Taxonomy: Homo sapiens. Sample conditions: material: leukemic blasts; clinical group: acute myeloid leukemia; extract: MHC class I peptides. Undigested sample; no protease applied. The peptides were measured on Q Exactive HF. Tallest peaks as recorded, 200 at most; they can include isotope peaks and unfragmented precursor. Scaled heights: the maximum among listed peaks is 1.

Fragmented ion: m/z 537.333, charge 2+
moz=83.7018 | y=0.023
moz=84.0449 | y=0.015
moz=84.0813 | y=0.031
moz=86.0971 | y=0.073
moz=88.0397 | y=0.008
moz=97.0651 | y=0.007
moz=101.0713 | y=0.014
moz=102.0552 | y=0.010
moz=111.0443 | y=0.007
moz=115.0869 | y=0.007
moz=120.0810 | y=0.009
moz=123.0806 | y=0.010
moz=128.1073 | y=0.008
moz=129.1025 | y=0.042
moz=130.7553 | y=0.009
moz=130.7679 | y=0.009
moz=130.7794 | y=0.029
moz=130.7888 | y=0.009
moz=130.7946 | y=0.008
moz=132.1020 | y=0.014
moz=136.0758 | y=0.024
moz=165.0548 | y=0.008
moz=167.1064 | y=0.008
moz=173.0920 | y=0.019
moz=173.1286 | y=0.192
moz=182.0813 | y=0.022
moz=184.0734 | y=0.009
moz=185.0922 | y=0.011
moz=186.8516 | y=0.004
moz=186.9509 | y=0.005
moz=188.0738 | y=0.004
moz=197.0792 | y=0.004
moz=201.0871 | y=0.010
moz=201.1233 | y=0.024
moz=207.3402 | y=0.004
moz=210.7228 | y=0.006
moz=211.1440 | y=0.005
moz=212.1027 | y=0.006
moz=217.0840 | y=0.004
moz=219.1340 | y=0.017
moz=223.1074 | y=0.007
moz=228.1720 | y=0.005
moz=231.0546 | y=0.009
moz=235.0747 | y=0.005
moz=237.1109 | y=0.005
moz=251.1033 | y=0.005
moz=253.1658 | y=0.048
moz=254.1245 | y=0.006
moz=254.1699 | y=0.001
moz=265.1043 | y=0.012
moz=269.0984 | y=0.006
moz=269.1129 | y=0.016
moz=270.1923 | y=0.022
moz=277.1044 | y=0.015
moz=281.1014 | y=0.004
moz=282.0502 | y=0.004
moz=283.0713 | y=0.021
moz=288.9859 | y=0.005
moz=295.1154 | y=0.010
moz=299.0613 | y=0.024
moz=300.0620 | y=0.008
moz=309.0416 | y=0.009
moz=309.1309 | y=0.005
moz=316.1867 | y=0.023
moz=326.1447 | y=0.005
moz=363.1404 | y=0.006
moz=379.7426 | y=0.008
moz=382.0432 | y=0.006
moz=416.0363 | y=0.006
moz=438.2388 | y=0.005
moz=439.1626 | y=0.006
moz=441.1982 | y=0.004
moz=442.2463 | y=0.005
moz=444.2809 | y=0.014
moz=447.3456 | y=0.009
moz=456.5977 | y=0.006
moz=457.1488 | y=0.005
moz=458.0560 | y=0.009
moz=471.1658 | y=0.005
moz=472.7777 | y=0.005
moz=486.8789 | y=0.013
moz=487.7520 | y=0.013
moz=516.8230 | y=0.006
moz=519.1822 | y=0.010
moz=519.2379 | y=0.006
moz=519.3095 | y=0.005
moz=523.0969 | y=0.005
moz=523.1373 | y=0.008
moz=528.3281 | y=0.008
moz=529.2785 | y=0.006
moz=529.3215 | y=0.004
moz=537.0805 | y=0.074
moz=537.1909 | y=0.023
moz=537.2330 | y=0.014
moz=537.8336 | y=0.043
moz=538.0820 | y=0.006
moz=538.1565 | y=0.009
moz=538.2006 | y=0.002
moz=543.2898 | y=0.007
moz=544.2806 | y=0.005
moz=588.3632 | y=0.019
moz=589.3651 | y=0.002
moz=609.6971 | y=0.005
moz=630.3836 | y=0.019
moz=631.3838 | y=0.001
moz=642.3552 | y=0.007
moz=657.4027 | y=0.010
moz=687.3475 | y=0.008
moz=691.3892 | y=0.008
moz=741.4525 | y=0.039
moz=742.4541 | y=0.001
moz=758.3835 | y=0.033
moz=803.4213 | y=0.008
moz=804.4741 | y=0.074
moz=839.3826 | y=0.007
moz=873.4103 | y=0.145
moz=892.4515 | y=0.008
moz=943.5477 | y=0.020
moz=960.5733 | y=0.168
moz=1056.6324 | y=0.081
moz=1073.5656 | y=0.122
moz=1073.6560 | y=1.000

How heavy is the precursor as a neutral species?
1072.651 Da = 2 × (m/z − 1.00728).

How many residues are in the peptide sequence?
Number of residues: 9.

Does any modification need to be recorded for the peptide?
No, none.

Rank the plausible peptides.
IRFGRKPSL
Reliability: confident

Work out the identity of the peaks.
immonium K-NH3 at 84.0813, immonium L/I at 86.0971, immonium F at 120.0810, y1 at 132.1020, y2-H2O at 201.1233, y2 at 219.1340, b2-NH3 at 253.1658, b2-NH3+i at 254.1699, b2 at 270.1923, y3 at 316.1867, b6^2 at 379.7426, y4 at 444.2809, p-H2O^2 at 528.3281, b5 at 630.3836, b5+i at 631.3838, y6 at 657.4027, b6-NH3 at 741.4525, b6-NH3+i at 742.4541, y7 at 804.4741, y8-NH3 at 943.5477, y8 at 960.5733, p at 1073.6560
Probable second peptide in the scan: TVDARVYSY (2+), giving y1 at 182.0813, y2 at 269.1129, b5 at 543.2898, b6 at 642.3552, y5 at 687.3475, y6 at 758.3835, y7 at 873.4103, b8 at 892.4515